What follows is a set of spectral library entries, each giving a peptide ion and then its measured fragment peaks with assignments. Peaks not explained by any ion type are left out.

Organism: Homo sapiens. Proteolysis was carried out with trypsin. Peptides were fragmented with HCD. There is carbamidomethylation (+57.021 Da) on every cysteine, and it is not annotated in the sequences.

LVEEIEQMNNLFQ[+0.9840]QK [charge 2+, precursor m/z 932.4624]
120.081  87 [immonium F]
129.102  143 [y1-H2O]
130.086  61 [y1-NH3]
147.113  107 [y1]
185.165  999 [a2]
213.159  582 [b2]
229.118  138 [VE internal]
241.082  118 [EE-H2O internal]
243.134  141 [EI internal]
258.145  313 [y2-NH3]
259.092  523 [EE internal]
275.172  117 [y2]
342.204  128 [b3]
354.166  195 [EEI-H2O internal]
358.160  101 [VEE internal]
372.176  184 [EEI internal]
386.203  450 [y3-H2O]
404.212  98 [y3]
471.246  490 [b4]
551.284  438 [y4]
664.374  104 [y5]
778.412  177 [y6]
892.452  367 [y7]
1023.497  430 [y8]
1134.524  126 [y9-NH3]
1280.597  347 [y10]
Estimated probability: 95%

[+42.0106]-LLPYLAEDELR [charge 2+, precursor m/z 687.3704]
128.107  23 [a1]
136.076  47 [immonium Y]
158.093  46 [y1-NH3]
175.119  332 [y1]
185.129  21 [LA internal]
233.128  461 [PY-CO internal]
261.123  420 [PY internal]
269.185  79 [b2]
288.203  167 [y2]
366.238  53 [b3]
374.206  130 [LPY internal]
417.246  134 [y3]
445.242  48 [PYLA internal]
532.270  105 [y4]
553.278  107 [y9²⁺]
661.315  164 [y5]
689.311  38 [PYLAED internal]
713.421  38 [b6]
714.336  23 [y6-H2O]
732.351  635 [y6]
845.435  708 [y7]
1008.497  486 [y8]
1086.536  39 [b9]
1105.550  999 [y9]
Estimated probability: 99%

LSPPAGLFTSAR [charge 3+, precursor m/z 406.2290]
120.081  999 [immonium F]
143.118  152 [GL-CO internal]
169.098  24 [PA internal]
171.114  20 [GL internal]
173.129  188 [a2]
175.119  101 [y1]
201.124  177 [b2]
217.622  29 [y4²⁺]
221.129  47 [FT-CO internal]
226.119  27 [PAG internal]
246.157  38 [y2]
249.124  44 [FT internal]
266.150  76 [PPA internal]
282.151  89 [y5-H2O²⁺]
291.156  139 [y5²⁺]
323.173  92 [PPAG internal]
333.189  437 [y3]
339.204  30 [PAGL internal]
395.230  25 [b4]
434.237  778 [y4]
436.255  163 [PPAGL internal]
451.249  49 [y9-H2O²⁺]
499.779  231 [y10-H2O²⁺]
505.279  103 [b6-H2O]
508.782  445 [y10²⁺]
523.288  332 [b6]
581.306  531 [y5]
618.359  89 [b7-H2O]
636.372  311 [b7]
751.409  29 [y7]
919.506  88 [y9]
Estimated probability: 99%